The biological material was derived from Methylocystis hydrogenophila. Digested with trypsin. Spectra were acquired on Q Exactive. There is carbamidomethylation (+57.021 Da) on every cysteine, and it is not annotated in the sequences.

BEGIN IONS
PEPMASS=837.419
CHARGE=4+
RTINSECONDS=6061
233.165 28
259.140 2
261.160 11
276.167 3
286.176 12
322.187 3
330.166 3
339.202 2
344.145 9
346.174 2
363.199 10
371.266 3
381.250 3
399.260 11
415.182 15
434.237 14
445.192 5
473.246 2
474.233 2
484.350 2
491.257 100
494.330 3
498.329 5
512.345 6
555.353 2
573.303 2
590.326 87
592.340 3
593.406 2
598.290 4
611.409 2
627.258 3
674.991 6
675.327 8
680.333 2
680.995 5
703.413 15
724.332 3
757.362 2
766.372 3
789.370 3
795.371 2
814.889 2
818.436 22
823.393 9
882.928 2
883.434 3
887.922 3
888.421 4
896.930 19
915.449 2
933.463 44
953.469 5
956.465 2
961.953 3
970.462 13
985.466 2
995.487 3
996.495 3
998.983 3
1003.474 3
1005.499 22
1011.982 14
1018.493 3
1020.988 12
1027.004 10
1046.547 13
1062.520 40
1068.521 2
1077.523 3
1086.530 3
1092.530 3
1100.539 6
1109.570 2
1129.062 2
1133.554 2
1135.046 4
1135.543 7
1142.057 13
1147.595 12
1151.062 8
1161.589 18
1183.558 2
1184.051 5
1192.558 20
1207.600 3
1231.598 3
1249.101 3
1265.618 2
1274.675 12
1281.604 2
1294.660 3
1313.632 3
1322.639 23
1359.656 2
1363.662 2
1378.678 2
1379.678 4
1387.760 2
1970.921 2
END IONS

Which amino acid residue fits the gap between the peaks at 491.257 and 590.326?
The step is 99.069; valine (V) has residue mass 99.068 and matches it.

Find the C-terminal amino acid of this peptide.
Arginine, symbol R.

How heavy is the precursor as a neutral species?
3345.647 Da [(m/z − 1.00728) × 4].

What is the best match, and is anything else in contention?
LFPTTDPDHKEPLQTANFFTIDDIVGASTR
Reliability: 0.99

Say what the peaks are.
233.165 (a2); 259.140 (y2-NH3); 261.160 (b2); 276.167 (y2); 330.166 (internal TID); 339.202 (internal PLQ); 344.145 (internal IDD); 346.174 (y3-NH3); 363.199 (y3); 415.182 (internal PTTD); 434.237 (y4); 445.192 (internal TIDD); 473.246 (y5-H2O); 474.233 (y5-NH3); 491.257 (y5); 573.303 (y6-NH3); 590.326 (y6); 627.258 (internal PTTDPD); 703.413 (y7); 818.436 (y8); 915.449 (y9-H2O); 933.463 (y9); 953.469 (b17++); 995.487 (b27+++); 1018.493 (b18-NH3++); 1027.004 (b18++); 1046.547 (y10); 1100.539 (b19++); 1135.543 (b10-NH3); 1142.057 (b20-H2O++); 1147.595 (y11); 1151.062 (b20++); 1207.600 (b21++); 1281.604 (b11); 1294.660 (y12); 1313.632 (b23-H2O++); 1322.639 (b23++)

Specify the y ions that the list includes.
y2, y3, y4, y5, y6, y7, y8, y9, y10, y11 and y12.